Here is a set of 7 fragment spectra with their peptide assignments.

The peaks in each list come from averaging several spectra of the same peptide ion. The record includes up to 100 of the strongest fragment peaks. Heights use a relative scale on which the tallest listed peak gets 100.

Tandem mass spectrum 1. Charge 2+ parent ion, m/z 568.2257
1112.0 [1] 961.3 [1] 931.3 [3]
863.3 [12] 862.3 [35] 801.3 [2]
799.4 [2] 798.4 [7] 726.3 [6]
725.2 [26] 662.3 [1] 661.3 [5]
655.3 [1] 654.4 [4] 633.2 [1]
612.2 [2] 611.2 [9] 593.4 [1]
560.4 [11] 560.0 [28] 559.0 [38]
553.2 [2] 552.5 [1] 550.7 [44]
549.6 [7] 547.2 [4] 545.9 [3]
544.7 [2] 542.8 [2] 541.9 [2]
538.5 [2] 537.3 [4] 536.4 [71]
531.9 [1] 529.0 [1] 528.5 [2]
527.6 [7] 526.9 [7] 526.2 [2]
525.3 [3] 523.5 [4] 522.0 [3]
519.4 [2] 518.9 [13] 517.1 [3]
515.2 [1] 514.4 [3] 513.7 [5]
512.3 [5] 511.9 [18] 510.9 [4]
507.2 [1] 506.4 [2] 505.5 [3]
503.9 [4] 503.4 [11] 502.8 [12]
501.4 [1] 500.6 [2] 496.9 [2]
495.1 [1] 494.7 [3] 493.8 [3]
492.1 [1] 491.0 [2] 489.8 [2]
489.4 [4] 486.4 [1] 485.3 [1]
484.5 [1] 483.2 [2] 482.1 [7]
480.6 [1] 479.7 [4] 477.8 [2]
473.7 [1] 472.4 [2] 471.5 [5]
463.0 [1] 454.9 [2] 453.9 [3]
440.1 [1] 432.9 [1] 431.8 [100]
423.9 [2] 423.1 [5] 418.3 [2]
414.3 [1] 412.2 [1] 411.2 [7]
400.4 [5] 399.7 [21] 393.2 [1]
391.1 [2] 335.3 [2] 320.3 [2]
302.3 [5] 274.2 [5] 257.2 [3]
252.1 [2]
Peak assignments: {"y3 +M(+15.99)C(+57.02)R": 482.1, "y4 +E": 611.2, "y5 +N": 725.2, "y6 +H": 862.3, "y6^2": 431.8, "y7^2 +C(+57.02)": 511.9, "b2 +LC(+57.02)": 274.2, "b3 +H": 411.2, "b4 +N": 525.3, "y7-18^2": 502.8, "p-18^2": 559.0, "b3 M+1": 412.2, "y3 M+1": 483.2, "y4 M+1": 612.2, "y5 M+1": 726.3, "y6 M+1": 863.3}
Ranked matches:
  LC(+57.02)HNEM(+15.99)C(+57.02)R (very strong)
From protein: Complement C3 (C3, P01026)
Position in protein: 1505-1512

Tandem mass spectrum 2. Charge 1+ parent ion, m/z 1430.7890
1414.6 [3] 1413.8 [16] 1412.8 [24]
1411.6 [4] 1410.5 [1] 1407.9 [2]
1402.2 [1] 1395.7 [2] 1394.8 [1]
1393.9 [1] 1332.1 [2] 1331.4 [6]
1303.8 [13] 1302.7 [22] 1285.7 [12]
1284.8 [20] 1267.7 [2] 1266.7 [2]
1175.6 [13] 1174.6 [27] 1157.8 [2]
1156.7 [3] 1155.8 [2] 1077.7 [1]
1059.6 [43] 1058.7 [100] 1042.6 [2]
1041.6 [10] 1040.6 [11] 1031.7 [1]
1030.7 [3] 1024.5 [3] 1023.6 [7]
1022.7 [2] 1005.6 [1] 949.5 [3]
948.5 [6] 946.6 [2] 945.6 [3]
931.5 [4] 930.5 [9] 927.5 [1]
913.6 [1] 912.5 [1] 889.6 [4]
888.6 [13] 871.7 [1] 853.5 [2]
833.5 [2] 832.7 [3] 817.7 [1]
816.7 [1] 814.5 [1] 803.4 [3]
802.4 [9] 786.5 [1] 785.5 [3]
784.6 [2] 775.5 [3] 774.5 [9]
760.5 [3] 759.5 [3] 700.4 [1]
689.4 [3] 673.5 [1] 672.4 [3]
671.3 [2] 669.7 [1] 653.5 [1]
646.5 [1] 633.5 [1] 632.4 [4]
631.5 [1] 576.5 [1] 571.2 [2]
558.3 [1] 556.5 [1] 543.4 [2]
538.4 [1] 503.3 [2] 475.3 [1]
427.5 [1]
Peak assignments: {"y6": 672.4, "y7 +L": 785.5, "y10 +PEY": 1174.6, "y11 +K": 1302.7, "b6": 759.5, "b7 +E": 888.6, "b8 +G": 945.6, "b9 +L": 1058.7, "y8-18": 930.5, "b9-18": 1040.6, "b11 or y11-18": 1284.8, "p-18": 1412.8, "y6 M+1": 673.5, "y7 M+1": 786.5, "b7 M+1": 889.6, "y8-18 M+1": 931.5, "b8 M+1": 946.6, "b9 M+1": 1059.6, "y10 M+1": 1175.6, "y11 M+1": 1303.8}
Ranked matches:
  KKPEYLEGLPEK (very strong)
From protein: Glutathione S-transferase Mu 2 (Gstm2, P08010)
Position in protein: 123-134

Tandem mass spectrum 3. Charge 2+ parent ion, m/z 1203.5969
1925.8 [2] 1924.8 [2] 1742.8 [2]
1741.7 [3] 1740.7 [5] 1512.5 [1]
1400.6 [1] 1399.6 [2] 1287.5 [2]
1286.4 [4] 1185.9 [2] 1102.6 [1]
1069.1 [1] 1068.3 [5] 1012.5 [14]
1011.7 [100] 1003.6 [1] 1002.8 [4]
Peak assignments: {"y9": 1068.3, "y11 +SM": 1286.4, "y15": 1740.7, "y18^2 +PPS": 1011.7, "b11-18": 1102.6, "y11 M+1": 1287.5, "y15 M+1": 1741.7}
Ranked matches:
  LGTLPPSPMLLSMNEMTASYPR (strong)

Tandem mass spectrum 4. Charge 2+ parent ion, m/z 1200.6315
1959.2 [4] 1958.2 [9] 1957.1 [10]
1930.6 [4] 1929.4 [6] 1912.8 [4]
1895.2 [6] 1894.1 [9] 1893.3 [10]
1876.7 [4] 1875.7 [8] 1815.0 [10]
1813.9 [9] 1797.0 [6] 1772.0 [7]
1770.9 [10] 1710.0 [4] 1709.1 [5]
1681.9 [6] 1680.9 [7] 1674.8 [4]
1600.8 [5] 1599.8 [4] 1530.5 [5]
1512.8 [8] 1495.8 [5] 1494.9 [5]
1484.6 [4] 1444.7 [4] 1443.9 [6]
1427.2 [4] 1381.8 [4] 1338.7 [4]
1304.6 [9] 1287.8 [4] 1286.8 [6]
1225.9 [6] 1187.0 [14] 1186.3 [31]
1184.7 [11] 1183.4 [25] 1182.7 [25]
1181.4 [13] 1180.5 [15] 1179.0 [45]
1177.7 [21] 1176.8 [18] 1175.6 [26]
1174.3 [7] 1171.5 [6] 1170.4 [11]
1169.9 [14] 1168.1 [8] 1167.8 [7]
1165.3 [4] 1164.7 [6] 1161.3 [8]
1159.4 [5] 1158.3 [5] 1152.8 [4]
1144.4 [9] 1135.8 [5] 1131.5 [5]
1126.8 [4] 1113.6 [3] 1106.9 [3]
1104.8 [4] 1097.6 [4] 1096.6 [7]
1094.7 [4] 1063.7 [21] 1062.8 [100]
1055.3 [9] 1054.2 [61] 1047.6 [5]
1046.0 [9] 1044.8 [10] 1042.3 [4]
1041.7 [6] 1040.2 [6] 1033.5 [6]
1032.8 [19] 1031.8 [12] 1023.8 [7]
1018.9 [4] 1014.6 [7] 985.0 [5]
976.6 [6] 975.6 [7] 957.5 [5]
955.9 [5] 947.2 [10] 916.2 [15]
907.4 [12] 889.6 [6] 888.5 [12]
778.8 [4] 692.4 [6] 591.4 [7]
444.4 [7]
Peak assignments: {"y4": 444.4, "y5 +F": 591.4, "y6 +T": 692.4, "y8 +PV": 888.5, "y9 +S": 975.6, "y11 +LS": 1175.6, "y12 +E": 1304.6, "y17^2": 916.2, "y21^2": 1144.4, "b10": 1096.6, "b12 +EL": 1338.7, "b14 +SS": 1512.8, "b16 +PV": 1709.1, "b18 +TF": 1957.1, "y9-18": 957.5, "y12-18": 1286.8, "y13-17": 1443.9, "y17-17": 1813.9, "b14-18": 1494.9, "y20^2 or y10": 1062.8, "y8 M+1": 889.6, "b10 M+1": 1097.6, "b16 M+1": 1710.0, "y17-17 M+1": 1815.0, "b18 M+1": 1958.2}
Ranked matches:
  LYPPVPSVSRELSSPVTFPDGR (very strong)
From protein: Cytochrome P450 4A14 (Cyp4a14, P20817)
Position in protein: 379-400

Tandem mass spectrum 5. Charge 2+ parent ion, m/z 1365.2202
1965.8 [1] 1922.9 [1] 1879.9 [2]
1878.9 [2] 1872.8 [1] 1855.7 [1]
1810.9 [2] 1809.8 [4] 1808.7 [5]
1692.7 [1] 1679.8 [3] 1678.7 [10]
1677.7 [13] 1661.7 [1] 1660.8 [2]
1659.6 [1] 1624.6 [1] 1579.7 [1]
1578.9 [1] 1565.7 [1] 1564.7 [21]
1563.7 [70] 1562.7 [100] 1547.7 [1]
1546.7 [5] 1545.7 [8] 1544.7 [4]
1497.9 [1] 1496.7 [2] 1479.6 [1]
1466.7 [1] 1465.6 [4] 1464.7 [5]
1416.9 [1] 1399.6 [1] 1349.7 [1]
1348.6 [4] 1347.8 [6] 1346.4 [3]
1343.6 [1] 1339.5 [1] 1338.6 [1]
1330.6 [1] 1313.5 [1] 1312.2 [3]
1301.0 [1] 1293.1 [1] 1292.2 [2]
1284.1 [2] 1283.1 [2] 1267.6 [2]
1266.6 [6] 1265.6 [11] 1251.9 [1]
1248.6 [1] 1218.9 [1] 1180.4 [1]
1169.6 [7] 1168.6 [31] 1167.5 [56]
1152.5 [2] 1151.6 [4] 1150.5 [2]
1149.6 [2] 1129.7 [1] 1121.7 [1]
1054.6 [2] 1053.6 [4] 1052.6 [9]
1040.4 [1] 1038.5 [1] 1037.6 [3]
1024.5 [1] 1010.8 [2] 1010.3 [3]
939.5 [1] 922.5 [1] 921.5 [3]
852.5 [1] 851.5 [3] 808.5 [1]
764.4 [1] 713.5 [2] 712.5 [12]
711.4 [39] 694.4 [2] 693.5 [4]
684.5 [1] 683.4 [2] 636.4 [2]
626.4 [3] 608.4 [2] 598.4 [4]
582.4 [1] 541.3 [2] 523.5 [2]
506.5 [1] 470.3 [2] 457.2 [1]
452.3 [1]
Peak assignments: {"y7": 851.5, "y8 +W": 1037.6, "y9 +N": 1151.6, "y10 +N": 1265.6, "y13 +PTV": 1562.7, "y14 +D": 1677.7, "y15 +M": 1808.7, "b5": 541.3, "b6 +G": 598.4, "b7 +I": 711.4, "b9 +PL": 921.5, "b10 +M": 1052.6, "b11 +D": 1167.5, "b14 +PTV": 1464.7, "b17 +NNW": 1878.9, "y13-18": 1544.7, "y13-17": 1545.7, "b7-18": 693.5, "b11-18": 1149.6, "b7 M+1": 712.5, "y7 M+1": 852.5, "b9 M+1": 922.5, "y8 M+1": 1038.5, "b10 M+1": 1053.6, "y9 M+1": 1152.5, "b11 M+1": 1168.6, "y10 M+1": 1266.6, "y13-17 M+1": 1546.7, "y13 M+1": 1563.7, "y14 M+1": 1678.7, "y15 M+1": 1809.8, "b17 M+1": 1879.9}
Ranked matches:
  LKEVAGIPLMDPTVNNWSQIQTFK (very strong)
From protein: Sulfotransferase 1C2A (Sult1c2a, Q9WUW9)
Position in protein: 13-36

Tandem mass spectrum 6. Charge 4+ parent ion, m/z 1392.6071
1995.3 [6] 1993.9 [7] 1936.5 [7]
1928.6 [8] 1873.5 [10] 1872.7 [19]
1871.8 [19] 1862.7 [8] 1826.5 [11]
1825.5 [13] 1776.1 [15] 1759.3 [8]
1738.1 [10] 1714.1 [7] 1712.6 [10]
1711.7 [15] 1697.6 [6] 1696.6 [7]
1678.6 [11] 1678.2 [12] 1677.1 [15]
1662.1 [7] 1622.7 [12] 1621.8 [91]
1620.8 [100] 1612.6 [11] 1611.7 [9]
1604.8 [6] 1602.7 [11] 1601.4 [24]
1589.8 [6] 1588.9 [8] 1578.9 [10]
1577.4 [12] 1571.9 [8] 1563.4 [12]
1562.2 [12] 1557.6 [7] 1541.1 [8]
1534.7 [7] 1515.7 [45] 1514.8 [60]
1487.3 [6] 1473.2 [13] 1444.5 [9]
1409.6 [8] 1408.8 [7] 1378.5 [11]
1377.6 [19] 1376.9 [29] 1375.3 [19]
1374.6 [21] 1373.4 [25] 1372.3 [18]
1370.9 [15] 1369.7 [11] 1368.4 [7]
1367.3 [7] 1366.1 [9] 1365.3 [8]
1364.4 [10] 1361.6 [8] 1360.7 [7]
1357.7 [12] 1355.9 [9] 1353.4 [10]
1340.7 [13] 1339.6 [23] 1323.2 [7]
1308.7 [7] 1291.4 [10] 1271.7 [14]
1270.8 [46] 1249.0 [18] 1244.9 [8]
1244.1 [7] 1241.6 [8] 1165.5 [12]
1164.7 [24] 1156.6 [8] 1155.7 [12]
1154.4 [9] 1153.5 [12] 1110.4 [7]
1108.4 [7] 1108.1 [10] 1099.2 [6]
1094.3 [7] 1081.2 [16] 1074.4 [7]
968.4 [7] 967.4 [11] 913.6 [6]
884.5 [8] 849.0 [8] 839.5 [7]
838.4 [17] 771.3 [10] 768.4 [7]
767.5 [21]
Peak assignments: {"y7": 767.5, "y8 +A": 838.4, "y9 +E": 967.4, "y10 +W": 1153.5, "y12 +GE": 1339.6, "y22^2": 1308.7, "y24^2 +AE": 1408.8, "y26^2 +PD": 1514.8, "y28^2 +PD": 1620.8, "y29^2 +I": 1677.1, "y32^2 +PEY": 1871.8, "y33^2 +E": 1936.5, "y33^3": 1291.4, "y34^2 +D": 1993.9, "y40^3": 1562.2, "y41^3 +K": 1604.8, "b8": 884.5, "b10 +PE": 1110.4, "b12 +GW": 1353.4, "b15 +LDD": 1696.6, "b15^2": 849.0, "b16^2 +E": 913.6, "b19^2 +PEY": 1108.1, "b20^2 +I": 1164.7, "b22^2 +PD": 1270.8, "b24^2 +PD": 1376.9, "b30^2": 1711.7, "y7 M+1": 768.4, "y8 M+1": 839.5, "y9 M+1": 968.4, "y10 M+1": 1154.4, "y12 M+1": 1340.7, "b15 M+1": 1697.6}
Ranked matches:
  IPDEEATKPEGWLDDEPEYIPDPDAEKPEDWDEDM(+15.99)DGEWEAPQIANPK (very strong)
From protein: Calnexin (Canx, P35565)
Position in protein: 313-360

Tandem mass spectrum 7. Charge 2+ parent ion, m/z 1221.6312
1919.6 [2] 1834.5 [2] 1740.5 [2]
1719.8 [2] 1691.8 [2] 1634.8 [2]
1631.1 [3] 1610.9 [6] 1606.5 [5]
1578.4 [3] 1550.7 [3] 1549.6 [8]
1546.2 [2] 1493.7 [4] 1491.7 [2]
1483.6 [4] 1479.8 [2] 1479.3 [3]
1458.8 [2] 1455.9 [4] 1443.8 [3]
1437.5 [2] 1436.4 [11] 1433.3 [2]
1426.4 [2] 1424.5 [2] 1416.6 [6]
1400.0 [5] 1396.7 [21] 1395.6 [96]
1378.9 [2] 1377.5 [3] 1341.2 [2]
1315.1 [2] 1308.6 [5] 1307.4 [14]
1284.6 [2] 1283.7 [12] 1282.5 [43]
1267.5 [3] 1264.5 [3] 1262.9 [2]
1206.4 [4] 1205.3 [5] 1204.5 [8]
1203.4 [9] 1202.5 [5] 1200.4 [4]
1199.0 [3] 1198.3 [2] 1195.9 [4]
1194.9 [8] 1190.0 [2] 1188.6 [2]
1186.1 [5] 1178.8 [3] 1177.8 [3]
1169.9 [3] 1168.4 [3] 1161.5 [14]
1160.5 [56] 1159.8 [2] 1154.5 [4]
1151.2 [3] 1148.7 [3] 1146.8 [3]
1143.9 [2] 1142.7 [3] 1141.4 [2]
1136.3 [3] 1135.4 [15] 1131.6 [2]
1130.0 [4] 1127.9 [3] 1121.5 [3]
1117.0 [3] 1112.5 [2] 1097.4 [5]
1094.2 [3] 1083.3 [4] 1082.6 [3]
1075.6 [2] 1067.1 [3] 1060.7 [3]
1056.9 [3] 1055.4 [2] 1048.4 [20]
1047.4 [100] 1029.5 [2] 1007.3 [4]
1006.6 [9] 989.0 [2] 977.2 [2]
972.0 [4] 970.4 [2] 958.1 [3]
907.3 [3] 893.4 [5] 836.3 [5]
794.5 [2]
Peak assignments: {"y7": 836.3, "y9 +PN": 1047.4, "y10 +L": 1160.5, "y11 +F": 1307.4, "y12 +E": 1436.4, "y13 +L": 1549.6, "y15 +AV": 1719.8, "b9": 893.4, "b10 +L": 1006.6, "b11 +E": 1135.4, "b12 +F": 1282.5, "b13 +L": 1395.6, "b12-18": 1264.5, "y9 M+1": 1048.4, "b11 M+1": 1136.3, "y10 M+1": 1161.5, "b12 M+1": 1283.7, "y11 M+1": 1308.6, "b13 M+1": 1396.7, "y12 M+1": 1437.5, "y13 M+1": 1550.7}
Ranked matches:
  GVQPLLDAVLEFLPNPSEVQNY (strong)
From protein: Elongation factor G, mitochondrial (Gfm1, Q07803)
Position in protein: 306-327

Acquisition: The sample is from Rattus norvegicus. Fragmentation was done with CID. The fragment scans are low resolution (about ±0.5 m/z).